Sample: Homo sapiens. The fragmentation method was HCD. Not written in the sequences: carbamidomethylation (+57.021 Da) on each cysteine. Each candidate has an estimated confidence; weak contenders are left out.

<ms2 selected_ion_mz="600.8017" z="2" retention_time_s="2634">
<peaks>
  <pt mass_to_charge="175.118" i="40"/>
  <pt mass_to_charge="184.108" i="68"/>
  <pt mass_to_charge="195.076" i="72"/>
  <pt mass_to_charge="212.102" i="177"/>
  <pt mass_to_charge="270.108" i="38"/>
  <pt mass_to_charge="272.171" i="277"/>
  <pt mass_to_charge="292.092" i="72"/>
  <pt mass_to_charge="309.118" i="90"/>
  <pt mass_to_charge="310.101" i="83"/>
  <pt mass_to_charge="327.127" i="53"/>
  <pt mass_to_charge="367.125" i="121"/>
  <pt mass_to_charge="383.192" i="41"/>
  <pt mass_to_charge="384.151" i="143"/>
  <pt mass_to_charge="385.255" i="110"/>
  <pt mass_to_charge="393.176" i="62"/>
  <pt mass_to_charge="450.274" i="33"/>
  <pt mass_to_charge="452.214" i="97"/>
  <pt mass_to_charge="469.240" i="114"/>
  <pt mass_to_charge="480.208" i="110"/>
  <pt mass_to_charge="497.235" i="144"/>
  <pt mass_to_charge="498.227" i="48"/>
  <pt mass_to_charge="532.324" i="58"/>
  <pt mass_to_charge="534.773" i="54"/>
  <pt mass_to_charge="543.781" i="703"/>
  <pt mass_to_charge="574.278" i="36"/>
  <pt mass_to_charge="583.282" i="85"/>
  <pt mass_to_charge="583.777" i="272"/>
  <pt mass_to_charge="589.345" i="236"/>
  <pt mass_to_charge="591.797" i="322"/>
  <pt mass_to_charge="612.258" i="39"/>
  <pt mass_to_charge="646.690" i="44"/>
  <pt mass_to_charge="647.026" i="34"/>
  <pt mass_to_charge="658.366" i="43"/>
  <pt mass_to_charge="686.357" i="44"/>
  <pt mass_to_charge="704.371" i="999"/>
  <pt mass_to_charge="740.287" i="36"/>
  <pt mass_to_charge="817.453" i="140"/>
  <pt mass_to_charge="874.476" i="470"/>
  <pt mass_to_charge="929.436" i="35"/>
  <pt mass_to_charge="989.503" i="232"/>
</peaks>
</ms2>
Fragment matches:
y1+ +R: 175.118
y2+ +P: 272.171
y3+ +L: 385.255
y4+ +F: 532.324
y5+ +G: 589.345
y6+ +N(deam): 704.371
y7+ +I: 817.453
y8+ +G: 874.476
y9+ +D: 989.503
y10++ +P: 543.781
b2+ +NP: 212.102
b3+ +D: 327.127
b4+ +G: 384.151
b5+ +I: 497.235
b6+ +N(deam): 612.258
b9+ +GFL: 929.436
y10-H2O++: 534.773
b2-NH3+: 195.076
b3-H2O+: 309.118
b3-NH3+: 310.101
b4-NH3+: 367.125
b5-NH3+: 480.208
a2+: 184.108
a5+: 469.240
prec-H2O++: 591.797
internal PDG: 270.108
internal PDGI: 383.192
Putative peptide: NPDGIN(deam)GFLPR
Est. probability: 50%
Alternatives: NPDGIN(deam)GFIPR, probability 50%